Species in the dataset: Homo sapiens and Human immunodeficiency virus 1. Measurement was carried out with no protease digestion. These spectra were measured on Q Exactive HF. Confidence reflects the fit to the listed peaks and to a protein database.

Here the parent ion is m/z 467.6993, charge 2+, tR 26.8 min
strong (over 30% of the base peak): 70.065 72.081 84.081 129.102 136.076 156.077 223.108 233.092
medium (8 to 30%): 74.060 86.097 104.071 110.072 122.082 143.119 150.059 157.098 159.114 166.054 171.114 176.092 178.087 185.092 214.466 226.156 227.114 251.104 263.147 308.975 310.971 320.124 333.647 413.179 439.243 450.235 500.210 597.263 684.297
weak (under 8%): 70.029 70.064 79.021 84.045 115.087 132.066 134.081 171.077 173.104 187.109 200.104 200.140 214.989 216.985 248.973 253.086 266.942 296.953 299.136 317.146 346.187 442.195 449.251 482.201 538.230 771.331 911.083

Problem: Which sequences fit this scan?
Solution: YSSPSGEAH 99%

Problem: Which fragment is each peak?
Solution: 156.077 is y1, 227.114 is y2, 413.179 is y4, 500.210 is y5, 597.263 is y6, 299.136 is y6²⁺, 684.297 is y7, 771.331 is y8, 251.104 is b2, 482.201 is y5-H2O, 333.647 is y7-H2O²⁺, 233.092 is b2-H2O, 320.124 is b3-H2O, 223.108 is a2, 157.098 is internal SP-CO, 185.092 is internal SP, 442.195 is internal PSGEA, 70.065 is immonium P, 84.045 is immonium E-H2O, 110.072 is immonium H, 136.076 is immonium Y

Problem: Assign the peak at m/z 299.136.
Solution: That peak, m/z 299.136, is y6²⁺: the last 6 residues (PSGEAH), charge 2+.

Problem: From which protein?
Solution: Nuclear pore complex protein Nup133 (NUP133, Q8WUM0, Homo sapiens), residues 160 to 168.